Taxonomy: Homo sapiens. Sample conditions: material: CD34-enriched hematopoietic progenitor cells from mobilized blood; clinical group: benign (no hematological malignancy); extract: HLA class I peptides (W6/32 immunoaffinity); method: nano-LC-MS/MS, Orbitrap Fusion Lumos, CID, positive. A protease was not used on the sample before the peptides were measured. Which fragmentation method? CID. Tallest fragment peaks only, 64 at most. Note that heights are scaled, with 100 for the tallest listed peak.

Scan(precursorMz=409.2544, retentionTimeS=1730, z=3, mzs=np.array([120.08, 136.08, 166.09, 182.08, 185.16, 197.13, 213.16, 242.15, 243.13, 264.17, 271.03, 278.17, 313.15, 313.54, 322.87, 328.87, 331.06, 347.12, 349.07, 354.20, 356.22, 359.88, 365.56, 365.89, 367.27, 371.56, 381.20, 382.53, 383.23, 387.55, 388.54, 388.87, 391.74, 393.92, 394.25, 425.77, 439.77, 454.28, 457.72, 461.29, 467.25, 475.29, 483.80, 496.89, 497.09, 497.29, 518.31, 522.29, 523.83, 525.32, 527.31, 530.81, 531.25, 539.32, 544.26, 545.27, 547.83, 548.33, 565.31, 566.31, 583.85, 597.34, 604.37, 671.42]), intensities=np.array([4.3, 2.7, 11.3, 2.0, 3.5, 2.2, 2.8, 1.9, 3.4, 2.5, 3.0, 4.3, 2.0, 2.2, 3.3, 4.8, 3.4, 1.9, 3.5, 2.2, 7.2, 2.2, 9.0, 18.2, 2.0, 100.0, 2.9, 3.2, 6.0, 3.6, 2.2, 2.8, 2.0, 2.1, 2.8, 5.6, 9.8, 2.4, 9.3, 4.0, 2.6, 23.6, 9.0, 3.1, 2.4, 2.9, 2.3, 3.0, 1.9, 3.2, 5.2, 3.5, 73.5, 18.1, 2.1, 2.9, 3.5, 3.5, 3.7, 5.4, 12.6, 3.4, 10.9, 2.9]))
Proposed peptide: RRLEARIAQL
Probability: 0.90
Runners-up: none found
PTMs: none
Theoretical neutral mass: 1224.7415 Da
Bonds covered: 4 of 9
Precursor neutral mass: 1224.741 Da
Residues whose order the peaks leave open: R1-E4, A5-R6, I7-A8
Ion assignments: 671.42 [y6] | 278.17 [b4++] | 391.74 [b6++] | 483.80 [b8++] | 547.83 [b9++] | 242.15 [y2-H2O] | 243.13 [y2-NH3] | 383.23 [b6-NH3++] | 439.77 [b7-NH3++] | 475.29 [b8-NH3++] | 539.32 [b9-NH3++] | 548.33 [b9++ isotope]